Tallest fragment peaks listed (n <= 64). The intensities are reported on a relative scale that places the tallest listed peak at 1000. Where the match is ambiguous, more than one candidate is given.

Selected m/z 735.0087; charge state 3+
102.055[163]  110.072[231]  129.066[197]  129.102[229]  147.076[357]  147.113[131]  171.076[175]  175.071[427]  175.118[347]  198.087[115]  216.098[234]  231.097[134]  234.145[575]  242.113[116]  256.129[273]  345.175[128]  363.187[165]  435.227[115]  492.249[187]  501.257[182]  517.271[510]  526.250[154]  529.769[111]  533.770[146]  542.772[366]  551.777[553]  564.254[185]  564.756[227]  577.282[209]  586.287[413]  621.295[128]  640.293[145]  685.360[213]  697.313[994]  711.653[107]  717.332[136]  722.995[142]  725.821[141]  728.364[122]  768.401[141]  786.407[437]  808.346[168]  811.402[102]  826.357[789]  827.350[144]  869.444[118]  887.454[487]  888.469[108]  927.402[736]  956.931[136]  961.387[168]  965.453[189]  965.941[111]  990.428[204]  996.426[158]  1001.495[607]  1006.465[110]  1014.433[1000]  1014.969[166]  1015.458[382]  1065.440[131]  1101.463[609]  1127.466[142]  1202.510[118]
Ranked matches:
- SSVSRPATTNTSSTEGNYESK 0.99
Modified residues: none
Theoretical neutral mass: 2202.0036 Da
Precursor mass error: +0.3 ppm
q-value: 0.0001
Annotated peaks:
- immonium E, 102.055
- y1-H2O+, 129.102
- a2+, 147.076
- y1+, 147.113
- b2+, 175.071
- int TN-H2O, 198.087
- int TN, 216.098
- int TE, 231.097
- y2+, 234.145
- b3-H2O+, 256.129
- y3-H2O+, 345.175
- y3+, 363.187
- b9-H2O++, 435.227
- b10-H2O++, 492.249
- b10++, 501.257
- b5+, 517.271
- y4+, 526.250
- b11-H2O++, 542.772
- b11++, 551.777
- b12-H2O++, 586.287
- y5+, 640.293
- b7+, 685.360
- y6+, 697.313
- b8-H2O+, 768.401
- b8+, 786.407
- y7-H2O+, 808.346
- y7+, 826.357
- b9-H2O+, 869.444
- b9+, 887.454
- y8+, 927.402
- y18-NH3++, 956.931
- y9-H2O+, 996.426
- b10+, 1001.495
- y19-NH3++, 1006.465
- y9+, 1014.433
- y19++, 1014.969
- y10+, 1101.463
- y11+, 1202.510

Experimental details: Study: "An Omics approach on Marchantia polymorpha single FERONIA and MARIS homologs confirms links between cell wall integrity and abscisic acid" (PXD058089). This one is from Marchantia polymorpha. The digestion used trypsin. These are HCD spectra acquired on Q Exactive Plus.